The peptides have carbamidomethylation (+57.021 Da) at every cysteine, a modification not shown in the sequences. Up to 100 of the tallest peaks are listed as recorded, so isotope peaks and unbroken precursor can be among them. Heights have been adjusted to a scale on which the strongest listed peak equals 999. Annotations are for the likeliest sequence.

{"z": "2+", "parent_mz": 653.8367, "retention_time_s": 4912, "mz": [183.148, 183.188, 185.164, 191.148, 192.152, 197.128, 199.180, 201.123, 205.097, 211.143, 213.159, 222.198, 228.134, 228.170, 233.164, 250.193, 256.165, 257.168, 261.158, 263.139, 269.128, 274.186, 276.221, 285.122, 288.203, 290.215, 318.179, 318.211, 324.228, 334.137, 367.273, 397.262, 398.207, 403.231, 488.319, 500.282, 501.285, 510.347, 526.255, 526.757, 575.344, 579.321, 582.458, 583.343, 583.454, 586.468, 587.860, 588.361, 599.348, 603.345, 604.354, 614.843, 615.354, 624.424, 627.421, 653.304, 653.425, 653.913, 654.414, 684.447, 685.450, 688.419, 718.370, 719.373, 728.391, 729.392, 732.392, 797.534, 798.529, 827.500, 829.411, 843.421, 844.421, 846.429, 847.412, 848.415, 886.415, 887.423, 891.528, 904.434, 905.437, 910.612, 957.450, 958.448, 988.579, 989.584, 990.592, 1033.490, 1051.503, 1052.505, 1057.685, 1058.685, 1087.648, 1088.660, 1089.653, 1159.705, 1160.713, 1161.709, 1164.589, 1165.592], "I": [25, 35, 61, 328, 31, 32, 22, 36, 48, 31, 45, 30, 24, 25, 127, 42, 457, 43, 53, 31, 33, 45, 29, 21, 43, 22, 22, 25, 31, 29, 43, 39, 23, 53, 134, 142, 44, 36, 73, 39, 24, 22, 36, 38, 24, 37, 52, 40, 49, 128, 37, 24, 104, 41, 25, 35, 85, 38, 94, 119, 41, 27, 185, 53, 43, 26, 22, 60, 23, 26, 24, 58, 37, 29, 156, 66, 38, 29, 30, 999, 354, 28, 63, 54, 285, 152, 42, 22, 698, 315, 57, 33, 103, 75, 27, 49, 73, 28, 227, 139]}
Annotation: 904.434 [y8], 1051.503 [y9], 256.165 [b2], 905.437 [y8 13C], 1052.505 [y9 13C], 1164.589 [y10], 718.370 [y6], 847.412 [y7], 1165.592 [y10 13C], 488.319 [y4], 603.345 [y5], 233.164 [int LF-CO], 526.255 [y9^2], 848.415 [y7 13C], 403.231 [b3], 719.373 [y6 13C], 261.158 [int LF], 205.097 [int FG], 257.168 [b2 13C], 288.203 [y2], 526.757 [y9^2 13C], 201.123 [int SL], 334.137 [int FGE], 228.170 [a2], 318.179 [int LFG], 1033.490 [y9-H2O]
Best match: [+43.0058]-VLFGEDDSLLR
Match confidence: 99%
Alternative assignments: none
Modified residues: carbamylation on the N-terminus; Molecular formula: C57H91N15O20; Explained intensity: 54%; Organism: Homo sapiens

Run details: Species of origin: Homo sapiens. The sample: strain: BT-474; material: cultured breast cancer cells; extract: full proteome, hydrophilic strong anion exchange fractionation; fraction: 19. Proteins were subjected to digestion with trypsin. Fragment ions were generated by HCD.